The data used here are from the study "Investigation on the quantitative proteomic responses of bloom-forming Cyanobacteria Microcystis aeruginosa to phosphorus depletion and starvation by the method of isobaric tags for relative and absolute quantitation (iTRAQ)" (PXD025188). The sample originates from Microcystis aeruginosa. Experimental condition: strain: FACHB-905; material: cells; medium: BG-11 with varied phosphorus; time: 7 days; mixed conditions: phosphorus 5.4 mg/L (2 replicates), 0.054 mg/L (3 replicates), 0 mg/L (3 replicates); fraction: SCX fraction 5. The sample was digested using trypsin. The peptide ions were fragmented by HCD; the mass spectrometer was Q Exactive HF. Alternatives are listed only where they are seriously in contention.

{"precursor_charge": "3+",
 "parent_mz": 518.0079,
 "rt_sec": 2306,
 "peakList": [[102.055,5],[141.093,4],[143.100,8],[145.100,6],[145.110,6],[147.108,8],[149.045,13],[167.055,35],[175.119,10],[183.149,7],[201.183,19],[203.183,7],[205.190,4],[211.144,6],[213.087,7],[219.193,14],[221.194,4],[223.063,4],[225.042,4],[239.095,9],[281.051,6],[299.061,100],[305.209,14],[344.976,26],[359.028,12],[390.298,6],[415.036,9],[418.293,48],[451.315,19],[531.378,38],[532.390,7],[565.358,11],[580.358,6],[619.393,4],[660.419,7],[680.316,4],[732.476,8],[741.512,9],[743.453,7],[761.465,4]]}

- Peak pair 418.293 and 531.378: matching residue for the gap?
  Taking the difference yields 113.085, in agreement with leucine or isoleucine (L/I), residue mass 113.084.

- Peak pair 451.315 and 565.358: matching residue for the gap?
  Gap: 114.043 | Match: asparagine (N) | Residue mass: 114.043

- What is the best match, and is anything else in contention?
  (itraq8)-IIPLFVNK(itraq8) - 0.99

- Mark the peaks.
  305.209 [intact tag], 390.298 [a1], 418.293 [b1], 451.315 [y1], 531.378 [b2], 565.358 [y2], 741.512 [b4]

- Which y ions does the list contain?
  y1 and y2.

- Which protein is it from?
  Sulfate transport system substrate-binding protein (MAE_51610, B0JX96), residues 73 to 80.

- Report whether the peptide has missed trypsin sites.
  No missed cleavages.